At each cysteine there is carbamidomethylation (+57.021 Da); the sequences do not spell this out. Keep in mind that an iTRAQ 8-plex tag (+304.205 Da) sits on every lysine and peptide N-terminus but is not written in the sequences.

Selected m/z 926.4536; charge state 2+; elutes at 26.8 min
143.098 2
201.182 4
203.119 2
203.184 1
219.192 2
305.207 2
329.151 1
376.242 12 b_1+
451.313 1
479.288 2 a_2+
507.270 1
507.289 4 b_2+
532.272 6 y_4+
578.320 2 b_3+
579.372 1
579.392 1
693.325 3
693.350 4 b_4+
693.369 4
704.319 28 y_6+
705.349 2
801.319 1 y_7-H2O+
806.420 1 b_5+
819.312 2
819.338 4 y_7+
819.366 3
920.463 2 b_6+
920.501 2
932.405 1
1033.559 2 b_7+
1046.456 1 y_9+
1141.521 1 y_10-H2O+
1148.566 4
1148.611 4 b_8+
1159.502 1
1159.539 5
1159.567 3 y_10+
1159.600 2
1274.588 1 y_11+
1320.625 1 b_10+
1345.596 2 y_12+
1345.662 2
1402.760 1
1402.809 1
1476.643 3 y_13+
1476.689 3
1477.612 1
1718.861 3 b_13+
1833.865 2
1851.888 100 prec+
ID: AMADLNLN[Deamidated]GDRIED - high, 99%
Molecular formula: C69[13C]7H126N21[15N]O29S; Calculated monoisotopic mass: 1850.8987 Da; Error: -3.3 ppm; Explained intensity: 77%; Neutral mass: 1850.893 Da; Order not shown by the fragments: G9-D10, R11-E13

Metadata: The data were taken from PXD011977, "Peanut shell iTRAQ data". The sample derives from Arachis hypogaea. Cleaved with trypsin. Tandem mass spectra were obtained on TripleTOF 5600.